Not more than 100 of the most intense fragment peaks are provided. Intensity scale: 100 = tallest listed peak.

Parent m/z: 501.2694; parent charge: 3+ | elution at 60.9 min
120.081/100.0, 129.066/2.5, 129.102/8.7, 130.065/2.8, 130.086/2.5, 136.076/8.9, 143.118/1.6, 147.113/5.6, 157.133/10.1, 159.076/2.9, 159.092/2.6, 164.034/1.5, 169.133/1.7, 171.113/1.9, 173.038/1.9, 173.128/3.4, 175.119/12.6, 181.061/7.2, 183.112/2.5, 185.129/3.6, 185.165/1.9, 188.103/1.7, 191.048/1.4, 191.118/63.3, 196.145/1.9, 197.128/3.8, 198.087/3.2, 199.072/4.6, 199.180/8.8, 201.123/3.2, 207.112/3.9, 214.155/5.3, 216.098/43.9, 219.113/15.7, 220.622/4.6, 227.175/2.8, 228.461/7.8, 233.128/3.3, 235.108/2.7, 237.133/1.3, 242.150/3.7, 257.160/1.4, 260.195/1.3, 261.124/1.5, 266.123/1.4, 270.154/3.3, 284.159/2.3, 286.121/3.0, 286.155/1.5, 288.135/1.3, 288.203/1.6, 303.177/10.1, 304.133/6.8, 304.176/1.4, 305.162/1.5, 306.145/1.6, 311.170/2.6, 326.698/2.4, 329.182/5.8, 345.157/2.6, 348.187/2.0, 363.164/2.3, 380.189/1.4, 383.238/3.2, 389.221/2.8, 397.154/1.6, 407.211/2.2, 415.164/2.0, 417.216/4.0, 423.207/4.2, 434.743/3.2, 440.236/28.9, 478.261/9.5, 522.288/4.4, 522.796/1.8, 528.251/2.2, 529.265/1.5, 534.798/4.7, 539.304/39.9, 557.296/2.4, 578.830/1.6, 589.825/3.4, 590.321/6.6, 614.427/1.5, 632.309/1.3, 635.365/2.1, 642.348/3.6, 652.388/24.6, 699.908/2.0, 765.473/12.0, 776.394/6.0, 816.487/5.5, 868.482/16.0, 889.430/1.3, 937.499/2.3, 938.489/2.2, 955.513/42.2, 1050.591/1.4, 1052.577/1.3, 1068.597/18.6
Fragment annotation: 120.081 Imm-F, 173.038 internal SC-H2O, 173.128 internal LS-CO, 175.119 y(1), 183.112 internal LS-H2O, 188.103 internal SQ-CO, 191.048 internal SC, 191.118 a(2), 198.087 internal SQ-H2O, 199.180 internal LI-CO, 201.123 internal LS, 207.112 internal FS-CO, 214.155 internal QL-CO, 216.098 internal SQ, 219.113 b(2), 220.622 y(3)++, 227.175 internal LI, 235.108 internal FS, 237.133 internal VH, 242.150 internal QL, 266.123 internal HQ, 270.154 y(4)++, 286.121 internal LSC-H2O, 288.135 b(3)-H2O, 303.177 y(2), 304.133 internal LSC, 306.145 b(3), 311.170 internal SQL-H2O, 326.698 y(5)++, 329.182 internal SQL, 345.157 internal FSQ-H2O, 363.164 internal FSQ, 383.238 y(6)++, 417.216 internal LSCL, 423.207 y(3)-NH3, 434.743 y(7)++, 440.236 y(3), 478.261 y(8)++, 534.798 y(9)++, 539.304 y(4), 589.825 y(10)-H2O++, 590.321 y(10)-NH3++, 635.365 y(5)-NH3, 642.348 y(11)++, 652.388 y(5), 765.473 y(6), 868.482 y(7), 937.499 y(8)-H2O, 938.489 y(8)-NH3, 955.513 y(8), 1050.591 y(9)-H2O, 1068.597 y(9)
Candidate peptides:
- AFSQLSCLIVHQR 99%
Elemental formula: C66H108N20O18S
Precursor mass error: -0.5 ppm
Cleavages seen: 11 of 12
From protein: Zinc finger protein 35 (ZNF35, P13682)
Position in protein: 426-438
Taxon: Homo sapiens
Observed mass: 1500.786 Da

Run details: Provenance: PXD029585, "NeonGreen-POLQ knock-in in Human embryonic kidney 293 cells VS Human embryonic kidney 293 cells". Biological source: Homo sapiens. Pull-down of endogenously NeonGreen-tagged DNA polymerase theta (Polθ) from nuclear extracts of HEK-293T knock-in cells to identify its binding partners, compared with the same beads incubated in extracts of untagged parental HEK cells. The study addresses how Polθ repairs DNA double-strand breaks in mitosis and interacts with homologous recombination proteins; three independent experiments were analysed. Proteolysis was carried out with trypsin. These are HCD spectra acquired on Orbitrap Exploris 480.